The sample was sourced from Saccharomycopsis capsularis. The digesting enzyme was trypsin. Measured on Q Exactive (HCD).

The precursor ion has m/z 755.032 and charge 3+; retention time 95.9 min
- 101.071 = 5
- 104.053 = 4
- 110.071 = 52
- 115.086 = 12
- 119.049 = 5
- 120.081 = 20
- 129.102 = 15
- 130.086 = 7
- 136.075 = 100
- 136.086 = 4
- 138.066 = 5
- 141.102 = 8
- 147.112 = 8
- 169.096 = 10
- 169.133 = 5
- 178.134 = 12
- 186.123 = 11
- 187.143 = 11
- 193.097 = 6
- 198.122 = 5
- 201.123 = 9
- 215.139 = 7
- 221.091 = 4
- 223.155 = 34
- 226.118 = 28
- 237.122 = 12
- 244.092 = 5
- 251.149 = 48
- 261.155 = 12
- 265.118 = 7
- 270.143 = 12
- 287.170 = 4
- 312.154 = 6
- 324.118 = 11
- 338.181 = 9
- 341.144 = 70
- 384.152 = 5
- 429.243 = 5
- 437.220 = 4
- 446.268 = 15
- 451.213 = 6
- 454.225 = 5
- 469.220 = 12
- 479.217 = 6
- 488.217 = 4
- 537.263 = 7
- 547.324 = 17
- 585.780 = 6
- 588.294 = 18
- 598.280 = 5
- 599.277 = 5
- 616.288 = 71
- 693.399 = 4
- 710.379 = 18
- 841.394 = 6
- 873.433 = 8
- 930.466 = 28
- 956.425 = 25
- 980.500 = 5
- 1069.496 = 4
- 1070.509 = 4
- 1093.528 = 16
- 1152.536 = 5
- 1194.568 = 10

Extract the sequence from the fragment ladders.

In neutral form, the 3+ precursor at m/z 755.032 has a mass of 2262.074 Da.

y series | from C-terminus | start H2O + H+ (19.018):
y1 147.112: +128.094 = K
y2 261.155: +114.043 = N
y3 446.268: +185.113 = K(+57.02)
y4 547.324: +101.056 = T
y5 710.379: +163.055 = Y
y6 873.433: +163.054 = Y
y7 930.466: +57.033 = G
y8 1093.528: +163.062 = Y
y9 1194.568: +101.040 = T
What remains between the final y ion and the whole peptide (MH+)? 1068.51 = residues left unassigned

Reading the b ions from the N-terminus, with a proton (1.007) as the start:
b2 251.149: +250.142 = perhaps H + L/I (order unknown)
b3 338.181: +87.032 = S
b4 469.220: +131.039 = M
b5 616.288: +147.068 = F
b7 841.394: +225.106 = perhaps P + Q (order unknown)
b8 956.425: +115.031 = D
b9 1069.496: +113.071 = L/I

Together the steps give [250.142]SMF[225.106]DLTYGYYTK[Carbamidomethyl]NK, with each open stretch written as its mass. L is written for L/I.

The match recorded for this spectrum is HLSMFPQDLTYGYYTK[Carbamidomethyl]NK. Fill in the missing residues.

- HL: calculated 250.143, observed 250.142
- PQ: calculated 225.111, observed 225.106
Calculated mass 2262.078 Da; observed 2262.074 Da.

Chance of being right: 0.90
Identified fragments: 101.071 = immonium Q, 104.053 = immonium M, 110.071 = immonium H, 120.081 = immonium F, 129.102 = y1-H2O, 130.086 = y1-NH3, 136.075 = immonium Y, 147.112 = y1, 187.143 = internal LT-CO, 193.097 = internal YG-CO, 198.122 = internal PQ-CO, 201.123 = internal LS, 215.139 = internal LT, 221.091 = internal YG, 223.155 = a2, 226.118 = internal PQ, 237.122 = internal TY-CO, 244.092 = internal QD, 251.149 = b2, 261.155 = y2, 265.118 = internal TY, 287.170 = internal TK[Carbamidomethyl], 338.181 = b3, 341.144 = internal PQD, 384.152 = internal YGY, 429.243 = y3-NH3, 437.220 = y6^2, 446.268 = y3, 451.213 = b4-H2O, 454.225 = internal PQDL, 469.220 = b4, 547.324 = y4, 585.780 = b10^2, 588.294 = a5, 598.280 = b5-H2O, 616.288 = b5, 710.379 = y5, 841.394 = b7, 873.433 = y6, 930.466 = y7, 956.425 = b8, 1069.496 = b9, 1070.509 = b9 isotope, 1093.528 = y8, 1152.536 = b10-H2O, 1194.568 = y9